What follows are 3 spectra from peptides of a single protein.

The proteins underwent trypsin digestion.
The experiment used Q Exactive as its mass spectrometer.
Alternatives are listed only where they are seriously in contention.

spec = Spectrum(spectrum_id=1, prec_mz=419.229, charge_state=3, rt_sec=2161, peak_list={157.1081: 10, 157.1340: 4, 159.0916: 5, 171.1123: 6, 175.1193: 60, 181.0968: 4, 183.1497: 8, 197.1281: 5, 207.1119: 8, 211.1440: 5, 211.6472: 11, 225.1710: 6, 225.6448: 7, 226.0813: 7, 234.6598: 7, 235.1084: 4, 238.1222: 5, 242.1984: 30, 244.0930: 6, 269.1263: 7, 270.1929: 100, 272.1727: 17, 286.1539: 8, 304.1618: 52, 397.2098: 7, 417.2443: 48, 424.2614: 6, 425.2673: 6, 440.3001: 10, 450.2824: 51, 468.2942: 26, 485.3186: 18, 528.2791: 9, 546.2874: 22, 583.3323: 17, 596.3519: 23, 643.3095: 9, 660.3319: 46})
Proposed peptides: {"RLPTQNEIER": 0.99}
Marked peaks:
175.1193	y1
304.1618	y2
417.2443	y3
546.2874	y4
660.3319	y5
270.1929	b2
468.2942	b4
596.3519	b5
157.1081	y1-H2O
286.1539	y2-H2O
528.2791	y4-H2O
643.3095	y5-NH3
450.2824	b4-H2O
225.6448	b4-H2O++
242.1984	a2
440.3001	a4
183.1497	internal LP-CO
211.1440	internal LP
226.0813	internal NE-H2O
244.0930	internal NE

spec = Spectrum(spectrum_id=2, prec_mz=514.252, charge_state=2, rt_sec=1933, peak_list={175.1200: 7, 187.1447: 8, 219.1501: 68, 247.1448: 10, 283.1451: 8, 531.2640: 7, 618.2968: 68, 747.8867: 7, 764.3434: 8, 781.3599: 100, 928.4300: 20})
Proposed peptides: {"VFYSNNGAR": 0.99}
Marked peaks:
175.1200	y1
531.2640	y5
618.2968	y6
781.3599	y7
928.4300	y8
247.1448	b2
764.3434	b7-H2O
219.1501	a2

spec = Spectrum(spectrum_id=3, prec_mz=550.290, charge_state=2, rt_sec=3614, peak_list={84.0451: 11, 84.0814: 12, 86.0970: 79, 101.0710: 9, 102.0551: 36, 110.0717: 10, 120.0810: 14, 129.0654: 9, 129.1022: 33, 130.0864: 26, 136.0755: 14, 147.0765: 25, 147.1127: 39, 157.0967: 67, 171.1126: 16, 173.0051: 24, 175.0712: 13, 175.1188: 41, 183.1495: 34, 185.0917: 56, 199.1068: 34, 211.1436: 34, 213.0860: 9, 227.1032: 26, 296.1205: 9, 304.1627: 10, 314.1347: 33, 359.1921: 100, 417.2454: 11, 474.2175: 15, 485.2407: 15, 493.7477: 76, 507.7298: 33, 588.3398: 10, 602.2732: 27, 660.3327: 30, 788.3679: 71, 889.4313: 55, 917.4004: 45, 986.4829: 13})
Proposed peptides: {"LPTQNEIER": 0.99}
Marked peaks:
175.1188	y1
304.1627	y2
417.2454	y3
660.3327	y5
889.4313	y7
986.4829	y8
493.7477	y8++
211.1436	b2
485.2407	y8-NH3++
183.1495	a2
84.0451	imm E-H2O
86.0970	imm L/I
101.0710	imm Q
102.0551	imm E
Looks chimeric with: SPEWQDPDK/2 at m/z 551.24, with y1 147.1127, b2 185.0917, b3 314.1347, y3 359.1921, y4 474.2175, y5 602.2732, y7 917.4004

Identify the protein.
Geranylgeranyl diphosphate reductase, chloroplastic (THAPSDRAFT_10234, B8CDB3, Thalassiosira pseudonana).

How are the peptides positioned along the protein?
RLPTQNEIER (319-328), LPTQNEIER (320-328), VFYSNNGAR (351-359).

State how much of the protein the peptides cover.
That is 19 of 426 residues, so 4%.